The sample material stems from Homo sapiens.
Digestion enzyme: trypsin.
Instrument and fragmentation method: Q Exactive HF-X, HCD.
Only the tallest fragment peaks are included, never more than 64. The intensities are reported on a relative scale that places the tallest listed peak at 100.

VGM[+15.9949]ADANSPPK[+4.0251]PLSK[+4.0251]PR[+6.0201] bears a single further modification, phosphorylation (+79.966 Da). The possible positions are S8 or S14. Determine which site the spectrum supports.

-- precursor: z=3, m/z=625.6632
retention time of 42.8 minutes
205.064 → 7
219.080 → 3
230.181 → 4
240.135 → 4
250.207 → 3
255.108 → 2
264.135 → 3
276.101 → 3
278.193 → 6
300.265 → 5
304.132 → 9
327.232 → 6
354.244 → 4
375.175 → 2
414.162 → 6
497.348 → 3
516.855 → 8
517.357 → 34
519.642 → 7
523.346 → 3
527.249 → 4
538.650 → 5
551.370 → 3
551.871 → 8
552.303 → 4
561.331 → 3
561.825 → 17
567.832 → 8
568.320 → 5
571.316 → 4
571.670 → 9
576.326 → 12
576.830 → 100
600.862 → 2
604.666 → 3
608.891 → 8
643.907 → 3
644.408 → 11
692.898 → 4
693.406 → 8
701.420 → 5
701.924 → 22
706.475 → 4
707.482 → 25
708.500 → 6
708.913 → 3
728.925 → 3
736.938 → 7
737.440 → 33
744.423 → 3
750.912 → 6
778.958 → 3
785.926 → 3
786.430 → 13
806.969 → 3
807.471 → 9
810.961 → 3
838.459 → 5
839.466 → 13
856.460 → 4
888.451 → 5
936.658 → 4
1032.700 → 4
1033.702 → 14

S8 is the modified position, so the peptide reads VGM[+15.9949]ADANS[+79.9663]PPK[+4.0251]PLSK[+4.0251]PR[+6.0201]. The ion evidence from y9²⁺ at 517.357, y6 at 707.482 and y9 at 1033.702 matches a modified S8 and not a modification on S14.

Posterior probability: 0.99
Peaks accounted for:
- y2, 278.19
- y4, 497.35
- y6, 707.48
- y6²⁺, 354.24
- y8, 936.66
- y9, 1033.70
- y9²⁺, 517.36
- y10²⁺, 600.86
- y12²⁺, 693.41
- y13²⁺, 750.91
- y14²⁺, 786.43
- y16²⁺, 888.45
- b3, 304.13
- b4, 375.18
- y10-H3PO4²⁺, 551.87
- y11-H3PO4²⁺, 608.89
- y12-H3PO4²⁺, 644.41
- y13-H3PO4²⁺, 701.92
- y14-H3PO4²⁺, 737.44
- y15-H3PO4²⁺, 810.96
- y16-H3PO4²⁺, 839.47
- y16-CH4SO²⁺, 856.46
- b3-CH4SO, 240.14
- internal-GM[+15.9949], 205.06
- internal-M[+15.9949]A, 219.08
- internal-PK[+4.0251], 230.18
- internal-GM[+15.9949]A, 276.10
- internal-PPK[+4.0251], 327.23